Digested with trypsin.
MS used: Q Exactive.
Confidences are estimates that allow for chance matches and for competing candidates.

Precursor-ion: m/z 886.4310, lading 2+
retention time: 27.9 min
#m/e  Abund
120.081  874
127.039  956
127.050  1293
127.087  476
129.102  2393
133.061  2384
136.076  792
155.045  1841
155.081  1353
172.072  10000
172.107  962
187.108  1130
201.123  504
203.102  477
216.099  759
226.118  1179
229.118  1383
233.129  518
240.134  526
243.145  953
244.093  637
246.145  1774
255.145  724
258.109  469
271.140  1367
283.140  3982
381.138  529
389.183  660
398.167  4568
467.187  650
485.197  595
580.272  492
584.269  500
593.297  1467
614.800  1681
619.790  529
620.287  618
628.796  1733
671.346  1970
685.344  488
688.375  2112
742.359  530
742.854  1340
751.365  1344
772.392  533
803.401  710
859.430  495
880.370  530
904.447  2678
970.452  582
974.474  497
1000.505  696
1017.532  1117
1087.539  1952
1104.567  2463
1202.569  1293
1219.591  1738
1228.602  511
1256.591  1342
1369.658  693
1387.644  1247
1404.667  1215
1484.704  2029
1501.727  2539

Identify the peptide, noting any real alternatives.
GNVPGQDSLTDRASGALN (high)

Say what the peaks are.
ion	m/z
b2	172.072
internal-PGQD	398.167
internal-PGQ	283.140
y9	904.447
y15	1501.727
y11	1104.567
y1	133.061
y7	688.375
y15-17	1484.704
y7-17	671.346
y11-17	1087.539
b2-17	155.045
y2	246.145
y12	1219.591
y2-17	229.118
b3	271.140
internal-PG	155.081
y15^2	751.365
y15-17^2	742.854
y12-17	1202.569
y14-17	1387.644
y14	1404.667
y10	1017.532
a3	243.145
internal-ASG	216.099
y8	803.401
y10-17	1000.505
internal-QD	244.093
internal-PGQDS	485.197
y15-18^2	742.359
internal-SL	201.123
internal-PG-28	127.087

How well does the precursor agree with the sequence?
The expected m/z is 886.4321, making the error -1.2 ppm.

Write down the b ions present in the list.
b2 and b3.

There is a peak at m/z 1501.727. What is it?
The ion y15 accounts for m/z 1501.727: the last 15 residues (PGQDSLTDRASGALN), charge 1+.